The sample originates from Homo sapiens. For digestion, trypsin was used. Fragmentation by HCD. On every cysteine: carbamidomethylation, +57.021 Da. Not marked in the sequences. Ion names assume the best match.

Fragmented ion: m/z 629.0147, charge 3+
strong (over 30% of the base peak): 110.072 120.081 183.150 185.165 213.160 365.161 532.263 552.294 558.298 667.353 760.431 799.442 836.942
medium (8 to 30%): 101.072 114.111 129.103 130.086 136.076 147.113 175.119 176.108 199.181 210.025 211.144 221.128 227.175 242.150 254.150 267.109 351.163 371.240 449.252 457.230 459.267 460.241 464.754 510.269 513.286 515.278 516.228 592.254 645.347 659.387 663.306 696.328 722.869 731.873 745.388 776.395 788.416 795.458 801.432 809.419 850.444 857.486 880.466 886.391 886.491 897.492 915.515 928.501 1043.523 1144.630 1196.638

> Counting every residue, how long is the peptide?
17 residues in total.

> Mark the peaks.
y1 at 175.119 | y4 at 459.267 | y6 at 659.387 | y7 at 760.431 | y8 at 897.492 | y8^2+ at 449.252 | y11 at 1196.638 | y12^2+ at 667.353 | y13^2+ at 731.873 | y14^2+ at 788.416 | y15^2+ at 836.942 | y15^3+ at 558.298 | b2 at 213.160 | y8-NH3 at 880.466 | y13-H2O^2+ at 722.869 | a2 at 185.165 | internal PLEHGE at 663.306 | imm H at 110.072

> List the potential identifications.
LVPLEHGEIHTSLINGR
Chance of being right: 99%